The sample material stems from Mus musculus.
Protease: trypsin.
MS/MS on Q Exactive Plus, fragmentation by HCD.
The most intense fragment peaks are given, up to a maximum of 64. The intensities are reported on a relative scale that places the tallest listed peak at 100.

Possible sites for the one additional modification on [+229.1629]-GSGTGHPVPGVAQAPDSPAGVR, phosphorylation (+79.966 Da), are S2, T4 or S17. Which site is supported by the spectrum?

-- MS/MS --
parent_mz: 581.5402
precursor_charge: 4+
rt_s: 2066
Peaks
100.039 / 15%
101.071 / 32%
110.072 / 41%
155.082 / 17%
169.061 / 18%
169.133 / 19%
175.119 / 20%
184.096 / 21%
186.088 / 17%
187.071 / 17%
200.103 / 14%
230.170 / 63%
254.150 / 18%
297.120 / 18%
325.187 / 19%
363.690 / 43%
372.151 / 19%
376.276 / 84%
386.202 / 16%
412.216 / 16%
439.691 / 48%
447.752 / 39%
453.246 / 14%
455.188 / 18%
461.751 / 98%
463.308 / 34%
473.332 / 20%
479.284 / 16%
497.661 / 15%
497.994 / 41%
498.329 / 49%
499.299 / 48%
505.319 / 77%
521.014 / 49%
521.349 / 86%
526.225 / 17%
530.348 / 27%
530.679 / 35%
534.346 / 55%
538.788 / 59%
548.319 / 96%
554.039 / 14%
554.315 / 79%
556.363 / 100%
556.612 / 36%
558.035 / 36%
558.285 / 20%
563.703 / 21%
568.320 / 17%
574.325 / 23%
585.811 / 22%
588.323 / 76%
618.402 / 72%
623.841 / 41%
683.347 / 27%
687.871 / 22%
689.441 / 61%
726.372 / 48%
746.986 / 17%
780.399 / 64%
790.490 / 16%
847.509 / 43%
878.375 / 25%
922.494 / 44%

Modification at S17 explains b8++ at 461.751, b10++ at 538.788 and b11++ at 588.323; modification at T4 does not. On the basis of b8++ at 461.751, b10++ at 538.788 and b11++ at 588.323, the site that fits is S17, not S2. The residue carrying it is S17: [+229.1629]-GSGTGHPVPGVAQAPDS[+79.9663]PAGVR.

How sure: 99%
Interpreted peaks: y1 175.119, y5 499.299, y8 878.375, y8++ 439.691, b6 726.372, b6++ 363.690, b7++ 412.216, b8 922.494, b8++ 461.751, b10++ 538.788, b11++ 588.323, b12++ 623.841, b13++ 687.871, y6-H3PO4 568.320, y7-H3PO4 683.347, y8-H3PO4 780.399, internal-VPG 254.150, internal-PGVA 325.187, internal-PGVAQ 453.246, immonium Q 101.071, immonium H 110.072, whole tag 230.170